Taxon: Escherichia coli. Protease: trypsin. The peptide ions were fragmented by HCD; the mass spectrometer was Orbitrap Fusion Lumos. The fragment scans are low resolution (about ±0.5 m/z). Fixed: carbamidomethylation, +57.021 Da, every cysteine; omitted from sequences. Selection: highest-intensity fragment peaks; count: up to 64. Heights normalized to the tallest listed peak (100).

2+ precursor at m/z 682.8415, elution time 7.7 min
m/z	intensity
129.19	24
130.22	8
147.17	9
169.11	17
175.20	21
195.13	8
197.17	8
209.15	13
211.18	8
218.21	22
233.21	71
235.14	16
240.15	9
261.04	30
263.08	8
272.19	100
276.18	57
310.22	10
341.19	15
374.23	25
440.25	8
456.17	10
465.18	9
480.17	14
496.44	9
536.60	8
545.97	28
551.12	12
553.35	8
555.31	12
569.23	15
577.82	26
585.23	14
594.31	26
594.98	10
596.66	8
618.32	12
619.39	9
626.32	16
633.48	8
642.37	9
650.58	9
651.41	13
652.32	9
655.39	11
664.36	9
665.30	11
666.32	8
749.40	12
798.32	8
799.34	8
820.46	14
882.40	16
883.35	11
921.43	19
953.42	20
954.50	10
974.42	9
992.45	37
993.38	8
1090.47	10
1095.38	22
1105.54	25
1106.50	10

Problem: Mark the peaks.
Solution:
m/z 175.20: y1 +R
m/z 276.18: y2 +T
m/z 585.23: y5 +HGD
m/z 577.82: y10(2+)
m/z 626.32: y11(2+) +P
m/z 211.18: b2 +IP
m/z 974.42: b9
m/z 374.23: y3-NH3

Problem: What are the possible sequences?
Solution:
1. IPHAM[Oxidation]TLHGDTR: high